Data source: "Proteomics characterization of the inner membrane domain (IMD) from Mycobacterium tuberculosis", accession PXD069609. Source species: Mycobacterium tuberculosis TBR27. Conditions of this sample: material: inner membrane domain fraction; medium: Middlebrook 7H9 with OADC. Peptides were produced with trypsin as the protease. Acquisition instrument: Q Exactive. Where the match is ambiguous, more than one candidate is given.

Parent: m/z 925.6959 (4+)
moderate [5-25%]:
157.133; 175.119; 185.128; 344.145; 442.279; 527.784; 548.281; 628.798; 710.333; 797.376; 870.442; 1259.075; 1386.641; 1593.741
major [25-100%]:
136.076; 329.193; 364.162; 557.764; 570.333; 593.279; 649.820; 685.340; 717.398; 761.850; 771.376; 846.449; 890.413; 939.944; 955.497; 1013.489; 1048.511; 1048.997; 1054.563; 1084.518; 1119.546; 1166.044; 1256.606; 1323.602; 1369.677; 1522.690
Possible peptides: {"LAPEHPAPAAVEDAYAAFVWAHEHASDEFGALPGR": "99%"}
Mods: none | Chemical formula: C169H239N45O50 | Precursor mass error: +0.1 ppm | Cleavages seen: 23 of 34 | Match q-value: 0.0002 | Protein match: Carboxylic ester hydrolase LipN (lipN, P95125) | Location: 175-209 | Taxon: Mycobacterium tuberculosis | Measured neutral mass: 3698.754 Da | Order not fixed by the main ion series: L1-A2, P3-H5, P6-A10, H22-E23, S26-D27, G30-A31, P33-G34
Peak identities: {"1084.52": "y20^2+", "955.50": "b10", "329.19": "y3", "1049.00": "y19^2+", "136.08": "imm Y", "890.41": "y16^2+", "1013.49": "y18^2+", "1256.61": "y12", "846.45": "y8", "649.82": "b13^2+", "1166.04": "y21^2+", "717.40": "y7", "570.33": "y6", "1522.69": "y14", "939.94": "y17^2+", "761.85": "y14^2+", "1048.51": "y10", "1369.68": "b14", "1119.55": "y11", "685.34": "b14^2+", "1323.60": "y24^2+", "364.16": "int(PEH)", "1054.56": "b11", "548.28": "b5", "797.38": "y15^2+", "157.13": "a2", "175.12": "y1", "185.13": "b2", "527.78": "b11^2+", "628.80": "y12^2+", "344.15": "int(VED)", "1593.74": "y15", "1259.08": "y23^2+", "442.28": "y4"}